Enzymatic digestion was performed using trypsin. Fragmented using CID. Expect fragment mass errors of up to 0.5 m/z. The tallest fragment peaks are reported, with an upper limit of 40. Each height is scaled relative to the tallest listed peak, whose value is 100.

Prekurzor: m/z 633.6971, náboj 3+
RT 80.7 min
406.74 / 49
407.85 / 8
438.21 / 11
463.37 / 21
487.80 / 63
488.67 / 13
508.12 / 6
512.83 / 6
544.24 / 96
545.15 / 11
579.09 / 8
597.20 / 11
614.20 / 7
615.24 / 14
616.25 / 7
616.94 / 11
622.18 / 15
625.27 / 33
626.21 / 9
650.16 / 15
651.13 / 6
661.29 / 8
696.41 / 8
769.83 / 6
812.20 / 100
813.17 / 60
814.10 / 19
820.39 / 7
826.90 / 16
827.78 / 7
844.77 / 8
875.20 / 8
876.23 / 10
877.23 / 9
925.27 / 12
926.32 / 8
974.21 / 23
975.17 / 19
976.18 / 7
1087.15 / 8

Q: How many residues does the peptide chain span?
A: 18 residues.

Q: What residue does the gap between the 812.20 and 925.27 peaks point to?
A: The separation is 113.07, consistent with leucine or isoleucine (L/I) at residue mass 113.08.

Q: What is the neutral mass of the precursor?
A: The value is 1898.069 Da, the product of (m/z − 1.00728) and 3.

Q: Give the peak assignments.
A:
812.20 y7
406.74 y7++
925.27 y8 +L
463.37 y8++
512.83 y9++ +V
597.20 y11++ +PA
625.27 y12++ +G
661.29 y13++ +A
696.41 y14++ +A
769.83 y15++ +F
826.90 y16++ +N
508.12 b4
579.09 b5 +A
650.16 b6 +A
875.20 b9 +GPA
438.21 b9++
974.21 b10 +V
487.80 b10++
1087.15 b11 +L
544.24 b11++
820.39 b16++
622.18 a6
651.13 b6 isotope
813.17 y7 isotope
926.32 y8 isotope

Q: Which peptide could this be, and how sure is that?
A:
1. VFNFAAGPAVLPENVLLK (0.99)